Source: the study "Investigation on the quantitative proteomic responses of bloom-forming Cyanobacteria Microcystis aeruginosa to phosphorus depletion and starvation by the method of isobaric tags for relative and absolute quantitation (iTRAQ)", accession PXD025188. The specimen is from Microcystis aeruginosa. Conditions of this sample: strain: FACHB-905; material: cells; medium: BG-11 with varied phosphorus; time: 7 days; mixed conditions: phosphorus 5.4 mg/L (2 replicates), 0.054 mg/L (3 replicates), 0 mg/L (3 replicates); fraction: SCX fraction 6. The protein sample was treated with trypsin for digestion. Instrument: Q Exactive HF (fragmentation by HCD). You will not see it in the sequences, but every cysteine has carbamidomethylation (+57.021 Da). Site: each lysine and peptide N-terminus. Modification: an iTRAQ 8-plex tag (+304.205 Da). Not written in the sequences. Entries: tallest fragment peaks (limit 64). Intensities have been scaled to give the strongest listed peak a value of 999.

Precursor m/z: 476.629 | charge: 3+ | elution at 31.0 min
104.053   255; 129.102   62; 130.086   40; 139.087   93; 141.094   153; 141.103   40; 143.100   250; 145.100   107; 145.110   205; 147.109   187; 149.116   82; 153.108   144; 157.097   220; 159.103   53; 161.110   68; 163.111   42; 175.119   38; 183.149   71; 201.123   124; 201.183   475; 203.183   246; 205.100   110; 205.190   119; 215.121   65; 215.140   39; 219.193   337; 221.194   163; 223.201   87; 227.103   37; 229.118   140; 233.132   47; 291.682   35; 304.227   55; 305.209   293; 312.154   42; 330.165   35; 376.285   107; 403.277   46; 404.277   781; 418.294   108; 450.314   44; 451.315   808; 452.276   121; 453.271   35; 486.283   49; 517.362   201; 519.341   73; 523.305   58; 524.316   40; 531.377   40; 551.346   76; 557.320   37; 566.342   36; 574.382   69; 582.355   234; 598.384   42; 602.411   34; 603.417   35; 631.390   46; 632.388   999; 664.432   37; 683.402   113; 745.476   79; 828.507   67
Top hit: VLDITMK - 98%
Modifications: only the fixed ones; Bonds covered: 6 of 6; Measured neutral mass: 1426.865 Da; Order not shown by the fragments: none
Peak annotations: y(1)+ 451.315, y(2)+ 582.355, y(2)++ 291.682, y(3)+ 683.402, b(1)+ 404.277, b(2)+ 517.362, b(3)+ 632.388, b(4)+ 745.476, b(5)-H2O+ 828.507, a(1)+ 376.285, internal LD-CO 201.123, internal LD 229.118, internal DIT-H2O 312.154, internal DIT 330.165, imm M 104.053, tag ion 305.209